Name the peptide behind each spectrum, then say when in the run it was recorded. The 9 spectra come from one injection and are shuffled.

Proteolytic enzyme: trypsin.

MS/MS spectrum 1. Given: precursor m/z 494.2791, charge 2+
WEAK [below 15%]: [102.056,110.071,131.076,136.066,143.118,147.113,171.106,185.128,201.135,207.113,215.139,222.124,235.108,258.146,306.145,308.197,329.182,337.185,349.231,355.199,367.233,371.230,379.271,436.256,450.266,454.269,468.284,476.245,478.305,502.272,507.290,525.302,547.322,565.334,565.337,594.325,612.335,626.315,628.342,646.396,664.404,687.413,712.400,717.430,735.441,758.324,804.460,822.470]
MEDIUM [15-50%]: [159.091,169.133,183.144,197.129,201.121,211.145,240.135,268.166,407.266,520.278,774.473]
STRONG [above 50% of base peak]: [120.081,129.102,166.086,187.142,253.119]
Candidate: EKPLPVASF - confident
Ion assignments: {"102.056": "a1", "120.081": "immonium F", "166.086": "y1", "169.133": "internal-PV-CO", "197.129": "internal-PV", "211.145": "internal-PL", "235.108": "y2-H2O", "240.135": "b2-H2O", "253.119": "y2", "258.146": "b2", "268.166": "internal-PVA", "306.145": "y3-H2O", "308.197": "internal-PLP", "337.185": "b3-H2O", "355.199": "b3", "407.266": "internal-PLPV", "450.266": "b4-H2O", "468.284": "b4", "478.305": "internal-PLPVA", "502.272": "y5-H2O", "520.278": "y5", "547.322": "b5-H2O", "565.334": "b5", "565.337": "internal-PLPVAS", "646.396": "b6-H2O", "664.404": "b6", "712.400": "y7-H2O", "717.430": "b7-H2O", "735.441": "b7", "804.460": "b8-H2O", "822.470": "b8"}
Eluted at 33.8 min

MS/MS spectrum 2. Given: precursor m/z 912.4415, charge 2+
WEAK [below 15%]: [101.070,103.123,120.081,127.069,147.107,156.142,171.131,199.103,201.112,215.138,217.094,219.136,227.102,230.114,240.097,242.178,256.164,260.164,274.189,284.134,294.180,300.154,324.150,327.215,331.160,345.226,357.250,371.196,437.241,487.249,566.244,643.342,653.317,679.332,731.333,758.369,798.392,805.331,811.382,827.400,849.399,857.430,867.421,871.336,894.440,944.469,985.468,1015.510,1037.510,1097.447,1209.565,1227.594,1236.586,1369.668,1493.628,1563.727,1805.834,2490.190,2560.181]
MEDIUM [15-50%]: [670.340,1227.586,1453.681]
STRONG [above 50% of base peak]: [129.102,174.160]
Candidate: LEQPEPDASVN[Deamidated]GNDPLK - confident
Ion assignments: {"101.070": "immonium Q", "129.102": "y1-H2O", "215.138": "a2", "357.250": "y3", "371.196": "b3", "643.342": "y6", "758.369": "y7", "857.430": "y8", "944.469": "y9", "1015.510": "y10", "1209.565": "y12-H2O", "1227.586": "y12", "1453.681": "y14", "1563.727": "y15-H2O"}
Eluted at 22.5 min

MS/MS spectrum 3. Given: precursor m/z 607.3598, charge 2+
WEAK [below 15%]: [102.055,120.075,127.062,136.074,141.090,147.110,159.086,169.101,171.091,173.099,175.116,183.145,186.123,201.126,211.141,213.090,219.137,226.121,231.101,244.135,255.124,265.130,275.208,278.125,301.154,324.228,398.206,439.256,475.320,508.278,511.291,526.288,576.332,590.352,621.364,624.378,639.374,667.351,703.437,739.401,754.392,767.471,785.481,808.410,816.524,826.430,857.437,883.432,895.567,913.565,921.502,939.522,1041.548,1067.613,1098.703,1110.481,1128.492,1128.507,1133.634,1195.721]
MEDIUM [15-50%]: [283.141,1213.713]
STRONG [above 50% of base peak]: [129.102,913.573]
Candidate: N[Deamidated]GKPILDSIKK - confident
Ion assignments: {"129.102": "y1-H2O", "147.110": "y1", "275.208": "y2", "283.141": "b3-H2O", "301.154": "b3", "324.228": "internal-PIL", "398.206": "b4", "439.256": "internal-PILD", "475.320": "y4", "511.291": "b5", "526.288": "internal-PILDS", "590.352": "y5", "624.378": "b6", "639.374": "internal-PILDSI", "703.437": "y6", "739.401": "b7", "808.410": "b8-H2O", "816.524": "y7", "826.430": "b8", "895.567": "y8-H2O", "913.573": "y8", "921.502": "b9-H2O", "939.522": "b9", "1067.613": "b10", "1098.703": "y10", "1213.713": "prec"}
Eluted at 10.2 min

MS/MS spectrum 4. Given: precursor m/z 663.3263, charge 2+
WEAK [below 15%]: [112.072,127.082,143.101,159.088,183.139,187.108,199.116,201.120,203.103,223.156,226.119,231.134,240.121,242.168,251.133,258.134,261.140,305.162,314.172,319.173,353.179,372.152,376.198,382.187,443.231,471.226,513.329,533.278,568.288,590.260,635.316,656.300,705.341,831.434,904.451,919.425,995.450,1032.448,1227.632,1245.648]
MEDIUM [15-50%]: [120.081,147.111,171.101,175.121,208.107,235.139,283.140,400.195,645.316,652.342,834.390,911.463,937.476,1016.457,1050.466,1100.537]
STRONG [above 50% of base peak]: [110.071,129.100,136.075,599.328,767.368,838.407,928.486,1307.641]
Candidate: QPYVAN[Deamidated]GYIGSR - confident
Ion assignments: {"136.075": "immonium Y", "175.121": "y1", "208.107": "b2-H2O", "226.119": "b2", "319.173": "y3", "372.152": "b3-NH3", "471.226": "b4-NH3", "635.316": "y6-NH3", "652.342": "y6", "656.300": "b6-H2O", "767.368": "y7", "838.407": "y8", "937.476": "y9", "1100.537": "y10"}
Eluted at 16.5 min

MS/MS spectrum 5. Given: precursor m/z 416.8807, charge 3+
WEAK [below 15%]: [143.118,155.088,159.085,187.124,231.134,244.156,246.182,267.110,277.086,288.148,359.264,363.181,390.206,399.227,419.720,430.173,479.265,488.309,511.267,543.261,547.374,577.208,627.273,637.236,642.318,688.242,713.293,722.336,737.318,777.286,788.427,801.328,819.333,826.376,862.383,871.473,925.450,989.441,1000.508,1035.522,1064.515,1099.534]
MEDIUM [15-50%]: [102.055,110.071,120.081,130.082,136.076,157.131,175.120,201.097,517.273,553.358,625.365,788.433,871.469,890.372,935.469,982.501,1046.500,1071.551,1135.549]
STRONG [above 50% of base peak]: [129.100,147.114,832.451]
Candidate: LAEM[Oxidation]YHELVK - confident
Ion assignments: {"102.055": "immonium E", "110.071": "immonium H", "136.076": "immonium Y", "147.114": "y1", "246.182": "y2", "359.264": "y3", "430.173": "internal-YHE", "479.265": "internal-HELV", "488.309": "y4", "543.261": "internal-YHEL", "577.208": "internal-EM[Oxidation]YH", "625.365": "y5", "788.433": "y6", "826.376": "b7-CH4SO", "862.383": "a7", "871.469": "y7-CH4SO", "890.372": "b7", "935.469": "y7", "1000.508": "y8-CH4SO", "1046.500": "y8-H2O", "1064.515": "y8", "1071.551": "y9-CH4SO", "1135.549": "y9"}
Eluted at 9.3 min

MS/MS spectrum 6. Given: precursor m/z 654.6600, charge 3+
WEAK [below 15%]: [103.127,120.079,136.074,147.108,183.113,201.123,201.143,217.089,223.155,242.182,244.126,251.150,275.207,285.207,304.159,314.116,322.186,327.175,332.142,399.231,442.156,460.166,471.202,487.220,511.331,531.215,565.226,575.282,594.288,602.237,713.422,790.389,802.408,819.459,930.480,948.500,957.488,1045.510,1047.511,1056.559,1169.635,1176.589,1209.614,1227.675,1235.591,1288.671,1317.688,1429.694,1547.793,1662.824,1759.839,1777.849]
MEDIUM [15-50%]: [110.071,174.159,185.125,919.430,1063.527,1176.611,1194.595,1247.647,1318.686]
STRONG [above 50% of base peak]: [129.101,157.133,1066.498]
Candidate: AIDDTQAAIDESTNELKK - confident
Ion assignments: {"129.101": "y1-H2O", "157.133": "a2", "275.207": "y2", "460.166": "internal-DDTQ", "819.459": "y7", "948.500": "y8", "1045.510": "y9-H2O", "1063.527": "y9", "1176.611": "y10", "1247.647": "y11", "1318.686": "y12", "1547.793": "y14", "1662.824": "y15", "1759.839": "y16-H2O", "1777.849": "y16"}
Eluted at 21.8 min

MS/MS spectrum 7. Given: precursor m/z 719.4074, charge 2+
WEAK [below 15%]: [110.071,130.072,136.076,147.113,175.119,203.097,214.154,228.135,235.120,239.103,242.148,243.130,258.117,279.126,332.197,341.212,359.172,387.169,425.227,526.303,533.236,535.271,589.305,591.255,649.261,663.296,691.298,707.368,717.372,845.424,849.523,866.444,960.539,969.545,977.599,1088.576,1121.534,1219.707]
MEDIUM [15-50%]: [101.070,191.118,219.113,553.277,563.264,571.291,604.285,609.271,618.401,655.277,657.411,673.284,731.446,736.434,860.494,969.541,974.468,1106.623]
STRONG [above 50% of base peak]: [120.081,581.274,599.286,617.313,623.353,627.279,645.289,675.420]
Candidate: AFIEQLLPHLEK - confident
Ion assignments: {"101.070": "immonium Q", "110.071": "immonium H", "120.081": "immonium F", "147.113": "y1", "191.118": "a2", "219.113": "b2", "332.197": "b3", "526.303": "y4", "571.291": "b5-H2O", "589.305": "b5", "623.353": "y5", "736.434": "y6", "849.523": "y7", "1106.623": "y9", "1219.707": "y10"}
Eluted at 80.9 min

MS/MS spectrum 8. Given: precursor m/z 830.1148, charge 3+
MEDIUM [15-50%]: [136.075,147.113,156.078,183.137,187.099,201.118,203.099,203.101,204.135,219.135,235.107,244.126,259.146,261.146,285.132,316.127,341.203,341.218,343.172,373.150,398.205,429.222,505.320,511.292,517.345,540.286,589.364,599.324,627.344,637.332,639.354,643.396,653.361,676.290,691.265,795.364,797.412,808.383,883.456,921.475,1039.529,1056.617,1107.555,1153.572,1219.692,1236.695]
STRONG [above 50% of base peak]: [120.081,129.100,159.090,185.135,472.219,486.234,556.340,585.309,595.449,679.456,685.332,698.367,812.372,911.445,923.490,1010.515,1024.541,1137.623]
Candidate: IDIPN[Deamidated]GSVLENVVITGNLQILEH - fairly confident
Ion assignments: {"156.078": "y1", "398.205": "y3", "511.292": "y4", "639.354": "y5", "797.412": "b8", "923.490": "y8", "1024.541": "y9", "1039.529": "b10", "1137.623": "y10", "1153.572": "b11", "1219.692": "y11-NH3", "1236.695": "y11"}
Eluted at 85.3 min

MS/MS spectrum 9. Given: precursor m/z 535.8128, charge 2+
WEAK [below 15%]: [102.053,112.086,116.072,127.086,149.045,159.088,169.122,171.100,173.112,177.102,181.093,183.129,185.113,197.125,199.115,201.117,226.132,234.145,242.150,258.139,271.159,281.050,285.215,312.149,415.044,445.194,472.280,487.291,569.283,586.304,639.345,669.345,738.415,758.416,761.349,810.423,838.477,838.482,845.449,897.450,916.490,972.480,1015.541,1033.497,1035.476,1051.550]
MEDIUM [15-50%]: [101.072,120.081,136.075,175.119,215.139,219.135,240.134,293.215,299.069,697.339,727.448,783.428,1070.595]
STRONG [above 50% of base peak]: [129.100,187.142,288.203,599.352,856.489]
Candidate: TIEKPVDLR - confident
Ion assignments: {"112.086": "immonium R-NH3", "175.119": "y1", "187.142": "a2", "215.139": "b2", "288.203": "y2", "472.280": "b4", "599.352": "y5", "727.448": "y6", "783.428": "b7", "838.477": "y7-H2O", "856.489": "y7"}
Eluted at 14.0 min